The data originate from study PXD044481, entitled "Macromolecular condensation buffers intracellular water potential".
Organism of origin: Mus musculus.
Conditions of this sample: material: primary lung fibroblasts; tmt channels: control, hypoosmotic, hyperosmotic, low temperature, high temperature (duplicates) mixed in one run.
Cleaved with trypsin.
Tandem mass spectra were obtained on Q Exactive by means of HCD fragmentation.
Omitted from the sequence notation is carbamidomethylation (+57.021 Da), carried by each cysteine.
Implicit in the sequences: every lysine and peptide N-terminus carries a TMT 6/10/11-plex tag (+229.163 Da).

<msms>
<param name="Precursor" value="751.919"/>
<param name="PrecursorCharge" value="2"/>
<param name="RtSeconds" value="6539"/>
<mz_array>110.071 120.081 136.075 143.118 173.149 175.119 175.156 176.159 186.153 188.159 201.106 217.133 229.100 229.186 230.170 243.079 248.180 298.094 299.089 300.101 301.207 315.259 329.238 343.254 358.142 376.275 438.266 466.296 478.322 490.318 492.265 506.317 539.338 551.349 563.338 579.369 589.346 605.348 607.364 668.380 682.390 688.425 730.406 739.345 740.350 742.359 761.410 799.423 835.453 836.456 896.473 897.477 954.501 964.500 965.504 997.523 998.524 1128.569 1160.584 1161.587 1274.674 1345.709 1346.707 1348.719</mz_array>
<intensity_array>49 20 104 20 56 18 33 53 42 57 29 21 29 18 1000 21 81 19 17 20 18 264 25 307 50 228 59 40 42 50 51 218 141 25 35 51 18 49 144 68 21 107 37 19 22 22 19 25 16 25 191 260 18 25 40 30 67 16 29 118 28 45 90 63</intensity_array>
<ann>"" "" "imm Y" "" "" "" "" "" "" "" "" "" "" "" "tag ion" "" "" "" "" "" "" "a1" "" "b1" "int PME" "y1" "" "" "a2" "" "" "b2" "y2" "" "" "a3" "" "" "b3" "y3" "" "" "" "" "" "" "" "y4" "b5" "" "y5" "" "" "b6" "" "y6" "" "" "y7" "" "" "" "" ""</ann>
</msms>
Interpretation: IYTPMEYK
Reliability: confident, 99%
Alternative assignments: none in contention
Intensity explained: 60% | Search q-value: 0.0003 | Species: Mus musculus | Order taken from the database: none